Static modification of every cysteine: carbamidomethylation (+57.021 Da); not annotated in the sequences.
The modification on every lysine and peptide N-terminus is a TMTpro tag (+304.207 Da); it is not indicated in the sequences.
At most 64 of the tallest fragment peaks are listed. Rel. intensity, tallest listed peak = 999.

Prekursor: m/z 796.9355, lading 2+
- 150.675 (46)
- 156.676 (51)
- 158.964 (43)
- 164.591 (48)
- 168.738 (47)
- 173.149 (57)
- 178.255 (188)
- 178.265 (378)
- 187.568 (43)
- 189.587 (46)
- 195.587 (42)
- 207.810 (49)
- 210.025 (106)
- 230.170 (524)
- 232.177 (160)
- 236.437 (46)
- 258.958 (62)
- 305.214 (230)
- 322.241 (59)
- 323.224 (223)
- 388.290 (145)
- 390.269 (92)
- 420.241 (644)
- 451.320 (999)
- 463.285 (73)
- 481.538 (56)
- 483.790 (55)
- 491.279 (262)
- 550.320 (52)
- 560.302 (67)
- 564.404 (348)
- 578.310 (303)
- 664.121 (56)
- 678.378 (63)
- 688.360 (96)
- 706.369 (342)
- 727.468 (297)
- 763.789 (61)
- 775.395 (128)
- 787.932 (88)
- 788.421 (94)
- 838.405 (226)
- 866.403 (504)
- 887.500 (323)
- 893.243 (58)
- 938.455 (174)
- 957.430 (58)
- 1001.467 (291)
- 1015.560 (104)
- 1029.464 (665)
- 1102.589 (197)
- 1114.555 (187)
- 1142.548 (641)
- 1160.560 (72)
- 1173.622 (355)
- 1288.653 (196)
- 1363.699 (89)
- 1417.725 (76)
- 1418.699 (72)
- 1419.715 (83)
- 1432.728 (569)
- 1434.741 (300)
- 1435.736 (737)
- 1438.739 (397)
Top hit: DASQCYIK
Est. probability: 99%
PTMs: only the fixed ones
Formula: C57[13C]14H115N13[15N]4O21S
Calculated monoisotopic mass: 1591.8525 Da
Precursor error: +2.5 ppm
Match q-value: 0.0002
Neutral mass: 1591.856 Da
Fragment assignments:
305.214: whole tag
420.241: b1+
451.320: y1+
463.285: a2+
491.279: b2+
550.320: a3+
560.302: b3-H2O+
564.404: y2+
578.310: b3+
678.378: a4+
688.360: b4-H2O+
706.369: b4+
727.468: y3+
787.932: prec-H2O++
788.421: prec-NH3++
838.405: a5+
866.403: b5+
887.500: y4+
1001.467: a6+
1015.560: y5+
1029.464: b6+
1102.589: y6+
1114.555: a7+
1142.548: b7+
1173.622: y7+

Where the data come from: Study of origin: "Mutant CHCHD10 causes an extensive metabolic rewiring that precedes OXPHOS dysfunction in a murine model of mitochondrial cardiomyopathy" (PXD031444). The analysed material came from Mus musculus. Conditions of this sample: material: heart. Protein digestion was performed with trypsin. MS2 spectra: HCD, acquired on Orbitrap Fusion Lumos.